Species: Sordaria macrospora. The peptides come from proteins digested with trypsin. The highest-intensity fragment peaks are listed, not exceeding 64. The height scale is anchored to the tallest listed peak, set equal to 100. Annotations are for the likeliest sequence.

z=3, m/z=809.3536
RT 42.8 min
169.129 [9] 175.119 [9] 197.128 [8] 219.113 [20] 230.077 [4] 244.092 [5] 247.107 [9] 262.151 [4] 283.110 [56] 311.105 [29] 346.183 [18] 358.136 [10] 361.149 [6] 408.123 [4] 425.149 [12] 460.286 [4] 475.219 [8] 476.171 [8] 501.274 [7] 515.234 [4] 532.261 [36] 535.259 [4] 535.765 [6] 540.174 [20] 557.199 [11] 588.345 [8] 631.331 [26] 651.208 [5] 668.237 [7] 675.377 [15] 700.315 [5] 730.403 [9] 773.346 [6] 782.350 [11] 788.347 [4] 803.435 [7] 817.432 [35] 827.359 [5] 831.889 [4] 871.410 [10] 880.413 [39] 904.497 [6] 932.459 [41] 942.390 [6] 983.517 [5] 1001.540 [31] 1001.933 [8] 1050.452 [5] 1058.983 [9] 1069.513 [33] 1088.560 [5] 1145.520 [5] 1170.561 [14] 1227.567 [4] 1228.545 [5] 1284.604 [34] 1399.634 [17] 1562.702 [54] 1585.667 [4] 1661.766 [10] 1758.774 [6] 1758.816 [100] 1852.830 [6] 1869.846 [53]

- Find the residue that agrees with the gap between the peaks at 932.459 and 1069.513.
  Taking the difference yields 137.054, in agreement with histidine (H), residue mass 137.059.

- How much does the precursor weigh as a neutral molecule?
  Mass (neutral) 2425.039 Da, computed as (m/z − 1.00728) × 3.

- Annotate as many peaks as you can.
  y1+ (175.119) | PV internal (197.128) | ND internal (230.077) | DQ internal (244.092) | b2-CH4SO+ (247.107) | a2+ (283.110) | b2+ (311.105) | y3+ (346.183) | NDQ internal (358.136) | b3-CH4SO+ (361.149) | b3-NH3+ (408.123) | b3+ (425.149) | PVYD internal (475.219) | y4-NH3+ (515.234) | y4+ (532.261) | y9++ (535.259) | b4+ (540.174) | y5+ (631.331) | b5-NH3+ (651.208) | b5+ (668.237) | y12++ (700.315) | y6+ (730.403) | y13-NH3++ (773.346) | y7+ (817.432) | y8+ (932.459) | y9+ (1069.513) | y10+ (1170.561) | y11+ (1284.604) | y12+ (1399.634) | y13+ (1562.702) | y14+ (1661.766) | y15+ (1758.816) | y16-NH3+ (1869.846)

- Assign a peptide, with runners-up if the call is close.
  1. M[Oxidation]YNDQPVYDNTHDSVVWGNR	very strong
Apparently also in the isolation window: LSSTYGQLESGDTSPTQSGAVVSR (3+, m/z 809.73): y2+ (262.151) | y4+ (460.286) | y6+ (588.345) | y7+ (675.377) | y8+ (803.435) | y10+ (1001.540)